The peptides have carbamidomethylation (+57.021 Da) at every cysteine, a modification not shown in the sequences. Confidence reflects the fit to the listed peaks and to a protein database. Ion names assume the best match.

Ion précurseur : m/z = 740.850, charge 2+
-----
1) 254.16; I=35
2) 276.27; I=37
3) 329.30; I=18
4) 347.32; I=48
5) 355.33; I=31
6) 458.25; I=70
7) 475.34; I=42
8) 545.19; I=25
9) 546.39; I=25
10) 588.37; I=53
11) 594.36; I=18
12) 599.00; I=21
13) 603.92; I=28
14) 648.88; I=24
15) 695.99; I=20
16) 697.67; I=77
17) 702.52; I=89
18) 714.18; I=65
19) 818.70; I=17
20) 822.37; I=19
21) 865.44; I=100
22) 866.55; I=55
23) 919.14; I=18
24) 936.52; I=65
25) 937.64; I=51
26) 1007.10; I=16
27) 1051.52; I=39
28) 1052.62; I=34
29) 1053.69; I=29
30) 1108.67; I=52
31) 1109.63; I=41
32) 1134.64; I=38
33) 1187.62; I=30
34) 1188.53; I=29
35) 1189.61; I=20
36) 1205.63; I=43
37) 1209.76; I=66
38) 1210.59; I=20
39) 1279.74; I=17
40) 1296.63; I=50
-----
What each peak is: b_3-H2O at 254.16, y_2 at 276.27, y_3-H2O at 329.30, y_3 at 347.32, b_4-H2O at 355.33, y_4 at 475.34, b_6 at 545.19, y_5 at 588.37, y_12 2+ at 648.88, y_13 2+ at 697.67, y_6 at 702.52, y_7 at 865.44, y_7 isotope at 866.55, y_8 at 936.52, y_9 at 1051.52, y_10 at 1108.67, y_10 isotope at 1109.63, b_11 at 1134.64, b_12-H2O at 1187.62, b_12 at 1205.63, y_11 at 1209.76, y_11 isotope at 1210.59, y_12-NH3 at 1279.74, y_12 at 1296.63
Candidate: SPSTGDAYNLQAKE, 99%
Chemical formula: C62H97N17O25; Backbone bonds with an ion: 12 of 13; From protein: Uncharacterized protein (A0A8D1H4Y1); Protein's organism: Sus scrofa; Measured neutral mass: 1479.685 Da; Residues whose order the peaks leave open: K13-E14

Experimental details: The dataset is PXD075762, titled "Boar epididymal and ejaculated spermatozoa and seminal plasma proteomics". The sample under study is from Sus scrofa domesticus. Sample details: strain: Pietrain; material: epididymal spermatozoa; health: mature fertile; fraction: gel band 19; extract: SDS extraction, SDS-PAGE in-gel tryptic digest. Protease: trypsin. MS/MS on LTQ Orbitrap Velos, fragmentation by CID. Low-resolution MS/MS; allow 0.5 m/z on fragment masses.